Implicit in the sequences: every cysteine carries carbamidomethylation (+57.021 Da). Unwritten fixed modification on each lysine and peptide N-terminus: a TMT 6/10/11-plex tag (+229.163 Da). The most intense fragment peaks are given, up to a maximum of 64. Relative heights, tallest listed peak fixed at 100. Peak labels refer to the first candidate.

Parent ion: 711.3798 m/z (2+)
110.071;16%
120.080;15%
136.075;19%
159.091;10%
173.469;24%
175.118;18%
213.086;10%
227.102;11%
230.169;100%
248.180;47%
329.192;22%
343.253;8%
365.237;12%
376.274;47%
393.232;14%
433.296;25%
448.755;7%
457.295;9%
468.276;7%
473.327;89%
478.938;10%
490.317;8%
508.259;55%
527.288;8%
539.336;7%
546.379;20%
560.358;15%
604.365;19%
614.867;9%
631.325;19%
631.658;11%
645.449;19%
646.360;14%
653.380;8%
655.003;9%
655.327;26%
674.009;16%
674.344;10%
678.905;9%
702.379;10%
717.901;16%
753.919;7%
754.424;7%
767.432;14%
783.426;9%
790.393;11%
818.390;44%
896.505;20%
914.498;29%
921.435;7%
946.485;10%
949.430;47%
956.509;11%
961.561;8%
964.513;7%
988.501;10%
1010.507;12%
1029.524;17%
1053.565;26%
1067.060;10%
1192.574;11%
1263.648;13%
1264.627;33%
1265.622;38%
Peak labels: 120.080: imm F, 136.075: imm Y, 230.169: tag ion, 365.237: a1+, 376.274: y1+, 393.232: b1+, 473.327: y2+, 508.259: b2+, 604.365: y3+, 655.327: b3+, 702.379: p-H2O++, 767.432: y4+, 790.393: a4+, 818.390: b4+, 914.498: y5+, 921.435: a5+, 949.430: b5+, 1029.524: y6+
Candidate sequences: {"YDFYMPK": "99%"}
Formula: C63[13C]8H102N10[15N]2O16S
Calculated monoisotopic mass: 1420.7467 Da
Intensity explained: 47%
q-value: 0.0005
Observed mass: 1420.745 Da

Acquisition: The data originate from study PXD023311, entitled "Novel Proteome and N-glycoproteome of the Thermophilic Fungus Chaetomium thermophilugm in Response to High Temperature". The origin of the sample is Thermochaetoides thermophila. Sample details: strain: CGMCC 3.17990; material: mycelium; medium: CCM medium; time: 3 days growth; temperature: 30, 50 and 55 °C mixed in one TMT set; fraction: 12. Enzymatic digestion was performed using trypsin. The spectra come from Q Exactive Plus, and fragmentation was by HCD.